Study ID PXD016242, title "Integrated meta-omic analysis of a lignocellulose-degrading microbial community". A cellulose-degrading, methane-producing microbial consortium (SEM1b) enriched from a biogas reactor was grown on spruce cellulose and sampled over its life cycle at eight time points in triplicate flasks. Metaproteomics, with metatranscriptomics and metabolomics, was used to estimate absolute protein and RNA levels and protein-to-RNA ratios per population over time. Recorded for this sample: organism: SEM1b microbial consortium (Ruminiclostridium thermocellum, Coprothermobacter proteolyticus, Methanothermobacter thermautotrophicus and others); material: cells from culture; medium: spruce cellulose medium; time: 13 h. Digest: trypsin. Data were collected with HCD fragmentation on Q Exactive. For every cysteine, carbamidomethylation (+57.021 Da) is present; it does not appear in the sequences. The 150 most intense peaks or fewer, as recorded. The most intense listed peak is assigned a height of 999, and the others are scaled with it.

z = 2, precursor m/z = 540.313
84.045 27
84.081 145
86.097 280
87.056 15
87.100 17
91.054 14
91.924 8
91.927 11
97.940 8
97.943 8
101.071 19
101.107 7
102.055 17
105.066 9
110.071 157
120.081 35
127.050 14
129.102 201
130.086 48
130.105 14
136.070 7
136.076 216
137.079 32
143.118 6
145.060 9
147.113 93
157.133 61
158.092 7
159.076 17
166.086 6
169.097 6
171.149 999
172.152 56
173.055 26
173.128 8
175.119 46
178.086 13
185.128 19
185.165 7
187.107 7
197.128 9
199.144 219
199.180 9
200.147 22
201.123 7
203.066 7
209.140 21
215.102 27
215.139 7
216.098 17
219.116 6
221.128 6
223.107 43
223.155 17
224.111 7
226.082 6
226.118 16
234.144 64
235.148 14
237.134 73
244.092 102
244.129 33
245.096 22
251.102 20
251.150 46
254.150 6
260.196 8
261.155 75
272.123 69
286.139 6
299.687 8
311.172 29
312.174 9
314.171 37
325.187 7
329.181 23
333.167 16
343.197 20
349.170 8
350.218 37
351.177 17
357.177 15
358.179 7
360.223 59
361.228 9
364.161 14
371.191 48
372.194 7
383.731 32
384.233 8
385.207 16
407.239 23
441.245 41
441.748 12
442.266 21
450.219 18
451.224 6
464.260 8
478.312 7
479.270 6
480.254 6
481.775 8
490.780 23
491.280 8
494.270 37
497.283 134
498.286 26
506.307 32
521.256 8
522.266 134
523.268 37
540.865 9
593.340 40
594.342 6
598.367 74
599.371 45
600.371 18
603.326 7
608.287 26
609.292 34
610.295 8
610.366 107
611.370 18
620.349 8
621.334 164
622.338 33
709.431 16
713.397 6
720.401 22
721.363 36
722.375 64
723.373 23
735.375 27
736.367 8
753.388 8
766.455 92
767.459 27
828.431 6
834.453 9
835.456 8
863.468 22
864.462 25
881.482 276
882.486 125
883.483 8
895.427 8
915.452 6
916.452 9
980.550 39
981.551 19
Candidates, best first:
  VVDGVLHVNK (99%)
Mods: none; Calculated mass: 1078.6135 Da; Backbone bonds with an ion: 9 of 9; Observed mass: 1078.611 Da; Order not fixed by the main ion series: none
Annotation:
- 84.081: Imm-K-NH3
- 86.097: Imm-L/I
- 87.056: Imm-N
- 87.100: Imm-L/I isotope
- 101.107: Imm-K
- 110.071: Imm-H
- 129.102: y(1)-H2O
- 130.086: y(1)-NH3
- 130.105: y(1)-H2O isotope
- 145.060: internal-DG-CO
- 147.113: y(1)
- 171.149: a(2)
- 172.152: a(2) isotope
- 173.055: internal-DG
- 187.107: internal-VD-CO
- 199.144: b(2)
- 200.147: b(2) isotope
- 209.140: internal-HV-CO
- 215.102: internal-VD
- 223.155: internal-LH-CO
- 237.134: internal-HV
- 244.129: y(2)-NH3
- 251.150: internal-LH
- 261.155: y(2)
- 272.123: internal-VDG
- 314.171: b(3)
- 343.197: y(3)-NH3
- 350.218: internal-VLH
- 351.177: internal-HVN
- 360.223: y(3)
- 361.228: y(3) isotope
- 371.191: b(4)
- 372.194: b(4) isotope
- 383.731: y(7)++
- 384.233: y(7)++ isotope
- 385.207: internal-DGVL
- 407.239: internal-GVLH
- 441.245: y(8)++
- 441.748: y(8)++ isotope
- 464.260: internal-LHVN
- 479.270: y(4)-H2O
- 480.254: y(4)-NH3
- 481.775: y(9)-H2O++
- 490.780: y(9)++
- 491.280: y(9)++ isotope
- 497.283: y(4)
- 498.286: y(4) isotope
- 593.340: y(5)-NH3
- 594.342: y(5)-NH3 isotope
- 610.366: y(5)
- 611.370: y(5) isotope
- 709.431: y(6)
- 720.401: b(7)
- 766.455: y(7)
- 767.459: y(7) isotope
- 863.468: y(8)-H2O
- 864.462: y(8)-NH3
- 881.482: y(8)
- 882.486: y(8) isotope
- 883.483: y(8) 2nd isotope
- 980.550: y(9)
- 981.551: y(9) isotope